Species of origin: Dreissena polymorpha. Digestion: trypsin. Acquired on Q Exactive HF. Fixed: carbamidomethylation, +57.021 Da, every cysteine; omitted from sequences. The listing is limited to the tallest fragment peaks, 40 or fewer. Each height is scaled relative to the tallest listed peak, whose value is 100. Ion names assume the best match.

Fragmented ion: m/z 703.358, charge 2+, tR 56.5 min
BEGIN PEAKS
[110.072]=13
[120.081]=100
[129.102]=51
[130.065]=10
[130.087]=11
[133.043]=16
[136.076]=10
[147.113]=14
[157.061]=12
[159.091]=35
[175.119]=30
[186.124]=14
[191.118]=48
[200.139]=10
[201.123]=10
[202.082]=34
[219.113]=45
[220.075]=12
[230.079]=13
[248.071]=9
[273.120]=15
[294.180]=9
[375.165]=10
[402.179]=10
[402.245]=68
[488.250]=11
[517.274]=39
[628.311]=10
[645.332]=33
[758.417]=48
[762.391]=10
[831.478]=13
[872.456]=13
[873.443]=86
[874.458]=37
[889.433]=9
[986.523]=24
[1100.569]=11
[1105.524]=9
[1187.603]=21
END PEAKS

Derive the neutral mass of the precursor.
The expression (m/z − 1.00728) × 2 evaluates to 1404.701 Da.

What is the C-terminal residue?
Residue: arginine (R).

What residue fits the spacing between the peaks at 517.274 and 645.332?
The observed gap, 128.058, agrees with the residue mass of glutamine (Q), 128.059.

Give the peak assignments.
175.12 -> y1 +R, 402.25 -> y3 +NI, 517.27 -> y4 +N(+0.98), 645.33 -> y5 +Q, 758.42 -> y6 +L, 873.44 -> y7 +D, 986.52 -> y8 +I, 1100.57 -> y9 +N, 1187.60 -> y10 +S, 219.11 -> b2 +FA, 889.43 -> b8, 628.31 -> y5-NH3, 402.18 -> b4-H2O, 191.12 -> a2, 202.08 -> internal SN, 230.08 -> internal N(+0.98)N, 273.12 -> internal ASN, 120.08 -> immonium F

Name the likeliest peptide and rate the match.
FASNIDLQN(+0.98)NIR
ID confidence: 0.98

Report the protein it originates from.
Uncharacterized protein (DPMN_108715, A0A9D4K9F4), residues 1016 to 1027.

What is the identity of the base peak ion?
That peak, m/z 120.081, is immonium F: the immonium ion of phenylalanine.

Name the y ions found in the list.
y1, y3, y4, y5, y6, y7, y8, y9 and y10.

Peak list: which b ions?
b2 and b8.